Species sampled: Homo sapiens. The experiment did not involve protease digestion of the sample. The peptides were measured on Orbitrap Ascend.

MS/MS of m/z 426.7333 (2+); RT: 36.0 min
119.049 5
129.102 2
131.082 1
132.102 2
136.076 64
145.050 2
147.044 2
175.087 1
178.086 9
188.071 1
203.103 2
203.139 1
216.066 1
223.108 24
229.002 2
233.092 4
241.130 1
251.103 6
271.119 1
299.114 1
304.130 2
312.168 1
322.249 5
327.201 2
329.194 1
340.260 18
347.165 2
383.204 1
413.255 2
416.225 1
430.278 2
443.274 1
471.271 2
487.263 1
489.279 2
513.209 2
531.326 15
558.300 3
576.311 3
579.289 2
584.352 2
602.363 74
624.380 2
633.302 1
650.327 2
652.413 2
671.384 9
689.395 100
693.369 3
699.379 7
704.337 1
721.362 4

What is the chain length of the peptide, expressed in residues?
Length: 8 residues.

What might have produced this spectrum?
{"YSATRAAL": "99%"}

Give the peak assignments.
y1+ 132.102, y2+ 203.139, y4+ 430.278, y5+ 531.326, y6+ 602.363, y7+ 689.395, b2+ 251.103, b5+ 579.289, b6+ 650.327, b7+ 721.362, y4-NH3+ 413.255, y6-H2O+ 584.352, y7-H2O+ 671.384, b2-H2O+ 233.092, b3-H2O+ 304.130, b6-NH3+ 633.302, b7-NH3+ 704.337, a2+ 223.108, a7+ 693.369, ATR internal 329.194, SATR internal 416.225, imm Y 136.076

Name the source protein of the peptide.
Nesprin-3 (SYNE3, Q6ZMZ3), residues 378 to 385.

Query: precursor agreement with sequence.
Taking 426.7323 as the calculated m/z, the error equals +2.3 ppm.

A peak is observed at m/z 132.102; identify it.
m/z 132.102 corresponds to y1+, i.e. the last residue (L), charge 1+.